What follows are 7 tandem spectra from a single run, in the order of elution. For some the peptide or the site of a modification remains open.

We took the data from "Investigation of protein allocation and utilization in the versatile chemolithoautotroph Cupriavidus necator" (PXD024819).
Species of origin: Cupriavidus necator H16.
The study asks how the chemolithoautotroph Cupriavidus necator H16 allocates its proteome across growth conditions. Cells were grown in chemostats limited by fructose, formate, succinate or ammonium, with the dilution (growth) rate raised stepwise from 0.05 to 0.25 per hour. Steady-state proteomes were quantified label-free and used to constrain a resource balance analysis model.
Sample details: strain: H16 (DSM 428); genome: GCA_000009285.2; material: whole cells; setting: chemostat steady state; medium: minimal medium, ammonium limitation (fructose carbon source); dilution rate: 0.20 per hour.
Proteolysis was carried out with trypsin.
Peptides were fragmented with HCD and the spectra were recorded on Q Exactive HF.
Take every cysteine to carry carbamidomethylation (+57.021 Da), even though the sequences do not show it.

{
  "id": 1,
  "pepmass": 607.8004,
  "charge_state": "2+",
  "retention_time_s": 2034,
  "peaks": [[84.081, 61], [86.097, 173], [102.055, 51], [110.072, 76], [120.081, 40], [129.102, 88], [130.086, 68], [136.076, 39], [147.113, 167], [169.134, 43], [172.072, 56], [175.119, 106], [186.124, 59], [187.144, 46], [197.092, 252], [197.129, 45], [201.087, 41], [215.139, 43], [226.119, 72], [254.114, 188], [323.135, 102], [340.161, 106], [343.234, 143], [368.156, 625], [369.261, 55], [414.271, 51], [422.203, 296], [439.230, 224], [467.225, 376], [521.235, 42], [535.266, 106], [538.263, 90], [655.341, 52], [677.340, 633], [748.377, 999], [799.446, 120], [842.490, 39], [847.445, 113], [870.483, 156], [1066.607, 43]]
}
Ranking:
* VN(-17.03)GNVAAACTVR [0.70]
Fragment assignments: 748.377 (y(7)) | 677.340 (y(6)) | 368.156 (b(4)) | 467.225 (b(5)) | 197.092 (b(2)) | 439.230 (a(5)) | 254.114 (b(3)) | 847.445 (y(8)) | 175.119 (y(1)) | 535.266 (y(4)) | 340.161 (a(4)) | 538.263 (b(6)) | 226.119 (a(3)) | 172.072 (internal-GN) | 521.235 (b(6)-NH3)

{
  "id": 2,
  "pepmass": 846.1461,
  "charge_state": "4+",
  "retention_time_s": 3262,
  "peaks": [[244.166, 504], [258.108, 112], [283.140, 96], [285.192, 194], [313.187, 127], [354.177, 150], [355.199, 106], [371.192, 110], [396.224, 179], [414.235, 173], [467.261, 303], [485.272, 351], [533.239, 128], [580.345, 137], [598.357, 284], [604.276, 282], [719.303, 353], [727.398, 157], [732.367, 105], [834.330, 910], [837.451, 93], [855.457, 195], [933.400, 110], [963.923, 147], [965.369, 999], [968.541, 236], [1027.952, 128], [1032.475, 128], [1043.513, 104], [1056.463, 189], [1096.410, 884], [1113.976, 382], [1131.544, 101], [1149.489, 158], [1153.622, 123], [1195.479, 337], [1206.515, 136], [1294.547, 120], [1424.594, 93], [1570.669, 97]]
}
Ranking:
* AGALTAIEQLNAN(+0.98)GGAGGNKFEVVMMDDACEPK selected as M+2 [0.90]
Explained intensity: 92%; Organism: Cupriavidus necator; Residues whose order the peaks leave open: A1-L4, G15-A16, G17-K20, F21-E22, C30-E31, P32-K33
Fragment assignments: 965.369 (y(8)) | 834.330 (y(7)) | 1096.410 (y(9)) | 244.166 (y(2)) | 1113.976 (y(21)²⁺) | 719.303 (y(6)) | 485.272 (b(6)) | 1195.479 (y(10)) | 467.261 (b(6)-H2O) | 598.357 (b(7)) | 604.276 (y(5)) | 968.541 (b(10)) | 855.457 (b(9)) | 285.192 (a(4)) | 1056.463 (y(20)²⁺) | 396.224 (b(5)-H2O) | 414.235 (b(5)) | 1149.489 (y(22)²⁺) | 727.398 (b(8)) | 963.923 (y(17)²⁺) | 580.345 (b(7)-H2O) | 1206.515 (y(23)²⁺) | 533.239 (y(4)) | 1027.952 (y(19)²⁺) | 313.187 (b(4)) | 1153.622 (b(12)) | 1294.547 (y(11)) | 258.108 (internal-EQ) | 371.192 (internal-IEQ) | 355.199 (y(3)-H2O) | 1043.513 (b(22)²⁺) | 1570.669 (y(13)) | 837.451 (b(9)-H2O)

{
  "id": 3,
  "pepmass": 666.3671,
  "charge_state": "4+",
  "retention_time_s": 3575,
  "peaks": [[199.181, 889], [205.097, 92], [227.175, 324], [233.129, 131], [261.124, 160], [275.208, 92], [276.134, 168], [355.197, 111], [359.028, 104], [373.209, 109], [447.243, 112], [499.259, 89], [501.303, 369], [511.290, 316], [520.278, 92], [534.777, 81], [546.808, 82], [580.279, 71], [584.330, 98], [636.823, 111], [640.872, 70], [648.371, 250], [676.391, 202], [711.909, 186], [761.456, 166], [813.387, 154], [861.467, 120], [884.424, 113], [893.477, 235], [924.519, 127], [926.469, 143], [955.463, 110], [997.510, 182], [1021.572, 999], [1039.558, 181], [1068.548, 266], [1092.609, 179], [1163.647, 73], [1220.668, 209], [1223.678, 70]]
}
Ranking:
* LILSGFHEAALAAFGAAPYIFPEKK selected as M+1 [0.99]
Explained intensity: 67%; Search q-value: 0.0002; Organism: Cupriavidus necator; Residues whose order the peaks leave open: L3-A10, L11-A12, A13-F14, P22-E23
Fragment assignments: 1021.572 (y(8)) | 199.181 (a(2)) | 501.303 (y(4)) | 227.175 (b(2)) | 511.290 (y(8)²⁺) | 648.371 (y(5)) | 1220.668 (y(11)) | 1039.558 (b(10)) | 1092.609 (y(9)) | 276.134 (internal-AFG) | 761.456 (y(6)) | 261.124 (internal-PY) | 233.129 (internal-PY-CO) | 924.519 (y(7)) | 355.197 (internal-PEK) | 205.097 (internal-GF) | 520.278 (b(10)²⁺) | 275.208 (y(2)) | 546.808 (y(9)²⁺) | 1163.647 (y(10)) | 1223.678 (b(12))

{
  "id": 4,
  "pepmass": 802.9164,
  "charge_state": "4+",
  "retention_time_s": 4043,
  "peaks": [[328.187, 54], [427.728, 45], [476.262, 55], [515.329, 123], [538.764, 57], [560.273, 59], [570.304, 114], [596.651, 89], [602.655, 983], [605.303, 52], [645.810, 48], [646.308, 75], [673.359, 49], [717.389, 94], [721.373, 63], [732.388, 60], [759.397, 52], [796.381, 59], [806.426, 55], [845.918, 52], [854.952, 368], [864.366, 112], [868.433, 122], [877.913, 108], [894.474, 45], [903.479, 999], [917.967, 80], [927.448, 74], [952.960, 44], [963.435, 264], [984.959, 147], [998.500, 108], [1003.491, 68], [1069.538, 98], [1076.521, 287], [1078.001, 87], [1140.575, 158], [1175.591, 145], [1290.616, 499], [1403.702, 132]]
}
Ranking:
* VDFFHW(+31.99)VLVDIPPGLTSIAAGSHSDGVIAR [0.85]
Precursor mass error: +0.4 ppm; Explained intensity: 80%; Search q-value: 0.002; Organism: Cupriavidus necator; Residues whose order the peaks leave open: V1-W6, G14-L15, T16-I18, G21-S22, S24-D25, G26-R30
Fragment assignments: 903.479 (y(19)²⁺) | 602.655 (y(19)³⁺) | 1290.616 (b(10)) | 854.952 (y(18)²⁺) | 1076.521 (b(8)) | 963.435 (b(7)) | 1140.575 (y(12)) | 1175.591 (b(9)) | 1403.702 (b(11)) | 515.329 (y(5)) | 570.304 (y(18)³⁺) | 864.366 (b(6)) | 998.500 (y(10)) | 1069.538 (y(11)) | 717.389 (y(7)) | 646.308 (b(10)²⁺ iso1) | 721.373 (y(15)²⁺) | 538.764 (b(8)²⁺) | 806.426 (y(17)²⁺) | 328.187 (internal-LVD) | 645.810 (b(10)²⁺) | 894.474 (y(19)-H2O²⁺) | 427.728 (y(8)²⁺)

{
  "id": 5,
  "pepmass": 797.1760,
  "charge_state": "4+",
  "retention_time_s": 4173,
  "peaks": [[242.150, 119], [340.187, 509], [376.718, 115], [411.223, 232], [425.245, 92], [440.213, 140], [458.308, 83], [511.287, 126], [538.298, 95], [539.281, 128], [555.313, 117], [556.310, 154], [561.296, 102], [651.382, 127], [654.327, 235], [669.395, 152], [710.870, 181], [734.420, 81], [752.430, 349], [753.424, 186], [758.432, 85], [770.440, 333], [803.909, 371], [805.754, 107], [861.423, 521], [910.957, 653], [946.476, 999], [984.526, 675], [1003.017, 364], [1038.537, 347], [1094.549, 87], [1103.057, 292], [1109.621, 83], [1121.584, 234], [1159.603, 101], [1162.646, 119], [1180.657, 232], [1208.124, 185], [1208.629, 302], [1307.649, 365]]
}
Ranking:
* QLTGGVLTPLEAIAVDWIGEHPEYHGLLR selected as M+1 [0.99]
Explained intensity: 93%; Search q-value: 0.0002; Organism: Cupriavidus necator; Residues whose order the peaks leave open: Q1-L2, T3-V6, G19-E20, P22-E23, Y24-H25, G26-R29
Fragment assignments: 946.476 (y(16)²⁺) | 984.526 (y(8)) | 910.957 (y(15)²⁺) | 861.423 (y(14)²⁺) | 340.187 (internal-PLE) | 803.909 (y(13)²⁺) | 1307.649 (y(11)) | 1003.017 (y(17)²⁺) | 752.430 (b(8)-H2O) | 1038.537 (y(18)²⁺) | 770.440 (b(8)) | 1208.629 (y(21)²⁺ iso1) | 1103.057 (y(19)²⁺) | 654.327 (y(11)²⁺) | 1121.584 (y(9)) | 1180.657 (b(12)) | 411.223 (internal-PLEA) | 1208.124 (y(21)²⁺) | 710.870 (y(12)²⁺) | 556.310 (b(6)) | 669.395 (b(7)) | 440.213 (b(5)-NH3) | 539.281 (b(6)-NH3) | 651.382 (b(7)-H2O) | 1162.646 (b(12)-H2O) | 242.150 (b(2)) | 805.754 (y(21)³⁺) | 561.296 (y(9)²⁺) | 1159.603 (y(20)²⁺) | 538.298 (b(6)-H2O) | 1094.549 (y(19)-NH3²⁺) | 758.432 (y(6)) | 458.308 (y(4)) | 1109.621 (b(11))

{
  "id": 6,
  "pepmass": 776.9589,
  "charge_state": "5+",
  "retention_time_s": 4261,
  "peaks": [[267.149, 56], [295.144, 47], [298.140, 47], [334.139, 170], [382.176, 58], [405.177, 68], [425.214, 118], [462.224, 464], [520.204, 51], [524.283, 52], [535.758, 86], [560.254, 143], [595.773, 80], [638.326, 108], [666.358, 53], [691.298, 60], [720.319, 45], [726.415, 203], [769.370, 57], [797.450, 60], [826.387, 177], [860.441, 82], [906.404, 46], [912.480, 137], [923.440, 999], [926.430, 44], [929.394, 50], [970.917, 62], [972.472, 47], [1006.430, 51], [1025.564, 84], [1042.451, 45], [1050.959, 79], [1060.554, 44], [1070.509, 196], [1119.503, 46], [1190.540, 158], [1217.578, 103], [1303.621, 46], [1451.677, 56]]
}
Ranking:
* ADFADSIDANAVHGSDAAETAAVEVSFFFPGMNVYSR selected as M+2 [0.90]
Explained intensity: 73%; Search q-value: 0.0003; Organism: Cupriavidus necator; Residues whose order the peaks leave open: A1-F3, S6-I7, D8-V12, H13-E19, T20-A22, V23-V25, S26-F27, Y35-R37
Fragment assignments: 923.440 (y(8)) | 462.224 (y(8)²⁺) | 1070.509 (y(9)) | 826.387 (y(7)) | 334.139 (b(3)) | 1190.540 (b(12)) | 425.214 (y(3)) | 638.326 (y(5)) | 1217.578 (y(10)) | 535.758 (y(9)²⁺) | 1050.959 (b(22)²⁺) | 405.177 (b(4)) | 970.917 (b(20)-H2O²⁺) | 382.176 (internal-SFF) | 769.370 (y(6)) | 267.149 (internal-FF-CO) | 1451.677 (y(12)) | 524.283 (y(4)) | 520.204 (b(5)) | 1006.430 (b(21)-H2O²⁺) | 929.394 (b(19)²⁺) | 295.144 (internal-FF) | 1042.451 (b(22)-NH3²⁺) | 720.319 (b(7))

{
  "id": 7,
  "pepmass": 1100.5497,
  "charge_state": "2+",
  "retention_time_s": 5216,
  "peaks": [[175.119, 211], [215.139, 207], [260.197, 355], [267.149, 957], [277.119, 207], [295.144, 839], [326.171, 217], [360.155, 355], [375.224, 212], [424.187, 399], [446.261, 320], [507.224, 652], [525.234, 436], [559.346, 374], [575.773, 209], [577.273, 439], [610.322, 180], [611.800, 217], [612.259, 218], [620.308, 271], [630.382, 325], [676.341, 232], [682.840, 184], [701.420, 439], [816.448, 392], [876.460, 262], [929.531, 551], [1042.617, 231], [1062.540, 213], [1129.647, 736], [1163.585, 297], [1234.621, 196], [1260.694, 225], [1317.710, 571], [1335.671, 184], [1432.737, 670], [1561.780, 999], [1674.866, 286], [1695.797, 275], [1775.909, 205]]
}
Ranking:
* FFETIEN(+0.98)GMSILDAALADLK selected as M+1 [0.90]
Explained intensity: 74%; Organism: Cupriavidus necator; Residues whose order the peaks leave open: L19-K20
Fragment assignments: 1561.780 (y(15)) | 267.149 (a(2)) | 295.144 (b(2)) | 1129.647 (y(11)) | 1432.737 (y(14)) | 507.224 (b(4)-H2O) | 1317.710 (y(13)) | 929.531 (y(9)) | 701.420 (y(7)) | 525.234 (b(4)) | 424.187 (b(3)) | 816.448 (y(8)) | 559.346 (y(5)) | 260.197 (y(2)) | 630.382 (y(6)) | 446.261 (y(4)) | 1674.866 (y(16)) | 620.308 (b(5)-H2O) | 1042.617 (y(10)) | 1260.694 (y(12)) | 375.224 (y(3)) | 277.119 (internal-FE) | 215.139 (internal-TI) | 1775.909 (y(17))